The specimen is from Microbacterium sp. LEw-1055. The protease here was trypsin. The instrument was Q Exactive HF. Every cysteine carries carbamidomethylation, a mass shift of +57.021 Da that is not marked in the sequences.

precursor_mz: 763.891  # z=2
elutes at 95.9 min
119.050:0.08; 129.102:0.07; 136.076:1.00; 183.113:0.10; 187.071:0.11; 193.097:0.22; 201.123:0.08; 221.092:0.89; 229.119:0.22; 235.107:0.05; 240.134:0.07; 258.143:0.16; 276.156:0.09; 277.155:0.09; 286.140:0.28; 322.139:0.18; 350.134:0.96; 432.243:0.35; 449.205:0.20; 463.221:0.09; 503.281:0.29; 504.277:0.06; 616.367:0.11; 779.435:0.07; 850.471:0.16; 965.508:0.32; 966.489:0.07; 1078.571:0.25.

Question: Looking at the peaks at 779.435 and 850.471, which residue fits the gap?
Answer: Gap 71.036: alanine (A), residue mass 71.037.

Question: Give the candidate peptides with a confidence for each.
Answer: YGEVIDAYLAGVEK (high, 99%)

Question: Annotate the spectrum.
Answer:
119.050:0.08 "?"; 129.102:0.07 "y1-H2O"; 136.076:1.00 "imm(Y)"; 183.113:0.10 "?"; 187.071:0.11 "int GE"; 193.097:0.22 "a2"; 201.123:0.08 "int EV-CO"; 221.092:0.89 "b2"; 229.119:0.22 "int EV"; 235.107:0.05 "int AY"; 240.134:0.07 "?"; 258.143:0.16 "y2-H2O"; 276.156:0.09 "y2"; 277.155:0.09 "int YL"; 286.140:0.28 "int GEV"; 322.139:0.18 "a3"; 350.134:0.96 "b3"; 432.243:0.35 "y4"; 449.205:0.20 "b4"; 463.221:0.09 "int IDAY"; 503.281:0.29 "y5"; 504.277:0.06 "?"; 616.367:0.11 "y6"; 779.435:0.07 "y7"; 850.471:0.16 "y8"; 965.508:0.32 "y9"; 966.489:0.07 "?"; 1078.571:0.25 "y10".